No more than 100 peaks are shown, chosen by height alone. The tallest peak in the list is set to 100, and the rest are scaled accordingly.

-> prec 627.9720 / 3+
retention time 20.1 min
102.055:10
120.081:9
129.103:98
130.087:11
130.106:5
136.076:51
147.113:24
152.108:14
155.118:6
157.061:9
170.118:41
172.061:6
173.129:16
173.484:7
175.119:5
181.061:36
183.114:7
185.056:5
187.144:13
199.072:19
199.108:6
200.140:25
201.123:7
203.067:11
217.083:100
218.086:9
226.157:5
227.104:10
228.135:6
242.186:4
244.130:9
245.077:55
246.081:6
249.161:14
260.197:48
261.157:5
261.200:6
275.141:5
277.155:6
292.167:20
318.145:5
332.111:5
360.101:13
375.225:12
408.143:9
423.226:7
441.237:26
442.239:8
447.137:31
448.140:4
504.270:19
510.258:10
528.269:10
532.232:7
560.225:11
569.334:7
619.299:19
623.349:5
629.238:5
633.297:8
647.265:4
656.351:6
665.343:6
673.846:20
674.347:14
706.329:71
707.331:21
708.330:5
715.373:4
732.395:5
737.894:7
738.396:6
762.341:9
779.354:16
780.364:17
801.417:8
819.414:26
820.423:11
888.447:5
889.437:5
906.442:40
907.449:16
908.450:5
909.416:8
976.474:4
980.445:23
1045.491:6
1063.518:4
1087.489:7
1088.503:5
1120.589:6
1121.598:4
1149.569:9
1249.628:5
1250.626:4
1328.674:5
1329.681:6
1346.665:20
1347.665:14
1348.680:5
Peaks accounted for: y1 +K = 147.11 | y2 +L = 260.20 | y3 +D = 375.23 | y4 +E = 504.27 | y5 +D = 619.30 | y6 +S = 706.33 | y7 +L = 819.41 | y8 +S = 906.44 | y9 +K[hydroxyisobutyryl] = 1120.59 | y10 +E = 1249.63 | y11 +P = 1346.67 | y11²⁺ = 673.85 | y12²⁺ +K = 737.89 | b2 +DE = 245.08 | b3 +Y = 408.14 | b5 +KP = 633.30 | b6 +E = 762.34 | b7 +K[hydroxyisobutyryl] = 976.47 | b8 +S = 1063.52 | y1-H2O = 129.10 | y1-NH3 = 130.09 | y2-H2O = 242.19 | y7-H2O = 801.42 | y8-H2O = 888.45 | y8-NH3 = 889.44 | y11-H2O = 1328.67 | b8-H2O = 1045.49 | a2 = 217.08 | int. SL-CO = 173.13 | int. SL-H2O = 183.11 | int. SD-H2O = 185.06 | int. PE-CO = 199.11 | int. SL = 201.12 | int. SD = 203.07 | int. KP = 226.16 | int. PE = 227.10 | int. YK = 292.17 | int. SDE = 332.11 | int. PEK[hydroxyisobutyryl]-H2O = 423.23 | int. PEK[hydroxyisobutyryl] = 441.24 | int. SDED = 447.14 | int. PEK[hydroxyisobutyryl]S = 528.27 | int. KPEK[hydroxyisobutyryl] = 569.33 | imm. E = 102.06 | imm. Y = 136.08 | y1-H2O iso1 = 130.11 | a2 iso1 = 218.09 | b2 iso1 = 246.08 | y2 iso1 = 261.20 | int. PEK[hydroxyisobutyryl] iso1 = 442.24 | int. SDED iso1 = 448.14 | y11²⁺ iso1 = 674.35 | y6 iso1 = 707.33 | y6 iso2 = 708.33 | y12²⁺ iso1 = 738.40 | y7 iso1 = 820.42 | y8 iso1 = 907.45 | y8 iso2 = 908.45 | y9 iso1 = 1121.60 | y10 iso1 = 1250.63 | y11-H2O iso1 = 1329.68 | y11 iso1 = 1347.67 | y11 iso2 = 1348.68
Shortlist:
- DEYKPEK[hydroxyisobutyryl]SLSDEDLK, 90%
Mods: hydroxyisobutyrylation on K7; Chemical formula: C81H128N18O33; Theoretical neutral mass: 1880.8891 Da; Bonds covered: 13 of 14; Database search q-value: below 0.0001; Source protein: PH and SEC7 domain-containing protein 3 (Psd3, Q2PFD7); Residues: 818-832; Order taken from the database: D1-E2

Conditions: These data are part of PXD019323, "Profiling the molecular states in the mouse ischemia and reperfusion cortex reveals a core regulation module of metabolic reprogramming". The sample was sourced from Mus musculus. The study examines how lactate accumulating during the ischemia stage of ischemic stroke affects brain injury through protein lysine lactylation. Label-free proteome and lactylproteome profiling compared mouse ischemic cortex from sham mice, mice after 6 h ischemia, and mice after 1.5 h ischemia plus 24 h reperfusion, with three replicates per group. Protein digestion was performed with trypsin. Data were collected with HCD fragmentation on Q Exactive Plus.